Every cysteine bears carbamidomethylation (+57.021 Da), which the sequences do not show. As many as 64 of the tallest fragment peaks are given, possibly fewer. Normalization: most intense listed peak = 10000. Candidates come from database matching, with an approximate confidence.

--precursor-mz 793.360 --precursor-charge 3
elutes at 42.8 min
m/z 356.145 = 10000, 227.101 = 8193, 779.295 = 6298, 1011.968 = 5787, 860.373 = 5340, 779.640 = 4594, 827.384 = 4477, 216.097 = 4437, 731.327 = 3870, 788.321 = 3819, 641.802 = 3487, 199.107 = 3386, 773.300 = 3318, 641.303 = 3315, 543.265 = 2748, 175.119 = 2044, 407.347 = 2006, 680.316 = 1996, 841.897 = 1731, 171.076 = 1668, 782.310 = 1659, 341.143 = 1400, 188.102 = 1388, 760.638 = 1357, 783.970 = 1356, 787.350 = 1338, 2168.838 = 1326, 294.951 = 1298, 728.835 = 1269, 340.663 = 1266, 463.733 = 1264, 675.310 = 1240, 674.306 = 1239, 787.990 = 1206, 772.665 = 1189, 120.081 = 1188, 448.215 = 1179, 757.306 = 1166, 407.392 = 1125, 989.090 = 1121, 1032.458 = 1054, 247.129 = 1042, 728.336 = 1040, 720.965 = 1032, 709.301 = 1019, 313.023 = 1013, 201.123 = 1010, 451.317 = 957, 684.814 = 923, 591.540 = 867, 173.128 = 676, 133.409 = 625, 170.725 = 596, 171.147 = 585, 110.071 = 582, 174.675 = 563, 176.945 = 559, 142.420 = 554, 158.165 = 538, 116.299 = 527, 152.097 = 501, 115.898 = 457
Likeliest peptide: PEEPDQNLSSPEEVFHSGHSR, 0.99
Modifications: none
Intensity explained: 47%
Cleavages seen: 11 of 20
Protein: Early estrogen-induced gene 1 protein (EEIG1, Q5T9C2)
Taxon: Homo sapiens
Neutral mass: 2377.058 Da
Fragment matches: {"y1": 175.119, "y5": 543.265, "y6": 680.316, "y6^2": 340.663, "y7": 827.384, "y8^2": 463.733, "y11^2": 641.303, "y12^2": 684.814, "y13^2": 728.336, "y15^2": 841.897, "y18^2": 1011.968, "b2": 227.101, "b3": 356.145, "a2": 199.107, "precursor-H2O^3": 787.350, "int(LS-CO)": 173.128, "int(LS)": 201.123, "int(PDQ)": 341.143, "imm H": 110.071, "imm F": 120.081, "y11^2 M+1": 641.802, "y13^2 M+1": 728.835}

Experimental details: Species of origin: Homo sapiens. The data were collected using HCD fragmentation.